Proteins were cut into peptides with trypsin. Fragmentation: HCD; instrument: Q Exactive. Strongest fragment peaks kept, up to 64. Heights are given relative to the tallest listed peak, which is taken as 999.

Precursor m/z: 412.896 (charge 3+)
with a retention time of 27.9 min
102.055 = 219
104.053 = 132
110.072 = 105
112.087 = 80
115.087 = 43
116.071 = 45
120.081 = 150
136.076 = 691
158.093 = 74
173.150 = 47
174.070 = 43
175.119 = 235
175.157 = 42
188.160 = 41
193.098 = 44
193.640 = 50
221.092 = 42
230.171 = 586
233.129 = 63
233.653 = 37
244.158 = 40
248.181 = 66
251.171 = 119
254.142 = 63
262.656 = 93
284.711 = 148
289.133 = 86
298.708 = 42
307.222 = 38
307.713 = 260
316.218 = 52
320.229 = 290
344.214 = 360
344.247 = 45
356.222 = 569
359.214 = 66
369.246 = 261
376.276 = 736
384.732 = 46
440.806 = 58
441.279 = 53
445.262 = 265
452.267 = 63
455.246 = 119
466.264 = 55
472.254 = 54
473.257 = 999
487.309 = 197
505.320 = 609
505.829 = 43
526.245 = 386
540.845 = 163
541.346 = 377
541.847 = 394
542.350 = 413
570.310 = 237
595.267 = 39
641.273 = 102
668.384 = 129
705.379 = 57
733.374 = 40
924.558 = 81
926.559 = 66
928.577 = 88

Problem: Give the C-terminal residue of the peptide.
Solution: Arginine (R)

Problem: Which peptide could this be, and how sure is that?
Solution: [TMT6plex]-RPLN[Deamidated]GYMR
P(correct): 0.99

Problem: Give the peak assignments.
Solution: 136.076 (immonium Y); 230.171 (intact tag); 356.222 (b_4^2); 526.245 (y_4); 175.119 (y_1); 104.053 (immonium M); 641.273 (y_5); 289.133 (y_2-NH3); 112.087 (immonium R-NH3); 158.093 (y_1-NH3); 466.264 (b_6^2); 193.640 (b_1^2); 384.732 (b_5^2); 298.708 (b_3^2); 233.653 (b_2-NH3^2)

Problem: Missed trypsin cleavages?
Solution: Count: 0.

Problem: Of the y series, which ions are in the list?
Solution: y1, y4 and y5.

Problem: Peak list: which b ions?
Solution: b1, b3, b4, b5 and b6.